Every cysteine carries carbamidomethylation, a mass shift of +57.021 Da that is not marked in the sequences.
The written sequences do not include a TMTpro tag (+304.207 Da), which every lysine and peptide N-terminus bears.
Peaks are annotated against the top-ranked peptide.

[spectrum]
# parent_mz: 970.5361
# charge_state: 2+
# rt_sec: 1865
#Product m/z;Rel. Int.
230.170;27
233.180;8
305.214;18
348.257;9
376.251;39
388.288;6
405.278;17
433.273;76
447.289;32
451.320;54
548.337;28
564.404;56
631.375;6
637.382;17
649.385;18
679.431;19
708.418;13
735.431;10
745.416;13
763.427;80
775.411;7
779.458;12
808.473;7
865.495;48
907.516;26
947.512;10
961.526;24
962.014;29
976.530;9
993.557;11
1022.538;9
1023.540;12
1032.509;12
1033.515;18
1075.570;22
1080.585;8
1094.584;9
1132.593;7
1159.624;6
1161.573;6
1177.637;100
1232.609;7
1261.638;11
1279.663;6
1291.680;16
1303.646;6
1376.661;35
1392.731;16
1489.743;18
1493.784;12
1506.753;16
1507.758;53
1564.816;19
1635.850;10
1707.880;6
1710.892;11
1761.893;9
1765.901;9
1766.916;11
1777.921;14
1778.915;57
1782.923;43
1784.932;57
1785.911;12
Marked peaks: 451.320 -> y1 +K | 564.404 -> y2 +L | 679.431 -> y3 +D | 808.473 -> y4 +E | 865.495 -> y5 +G | 993.557 -> y6 +Q | 1080.585 -> y7 +S | 1177.637 -> y8 +P | 1291.680 -> y9 +N | 1392.731 -> y10 +T | 1493.784 -> y11 +T | 1564.816 -> y12 +A | 376.251 -> b1 +A | 447.289 -> b2 +A | 548.337 -> b3 +T | 649.385 -> b4 +T | 763.427 -> b5 +N | 947.512 -> b7 +PS | 1075.570 -> b8 +Q | 1132.593 -> b9 +G | 1261.638 -> b10 +E | 1376.661 -> b11 +D | 1489.743 -> b12 +L | 976.530 -> y6-NH3 | 1159.624 -> y8-H2O | 631.375 -> b4-H2O | 745.416 -> b5-H2O | 348.257 -> a1 | 735.431 -> a5 | 961.526 -> precursor-H2O 2+ | 962.014 -> precursor-NH3 2+ | 305.214 -> whole tag
Candidate peptides:
1. AATTNPSQGEDLK - very high, 99%
Mods: only the fixed ones | Molecular formula: C70[13C]14H140N18[15N]4O29 | Calculated mass: 1939.0508 Da | Matched intensity: 57% | Bonds covered: 12 of 12 | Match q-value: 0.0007 | Taxon: Mus musculus | Order not shown by the fragments: none

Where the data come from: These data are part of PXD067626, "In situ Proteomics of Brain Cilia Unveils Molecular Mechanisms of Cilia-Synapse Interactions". In terms of species, the sample is from Mus musculus. Digested with trypsin. Fragmentation mode: HCD.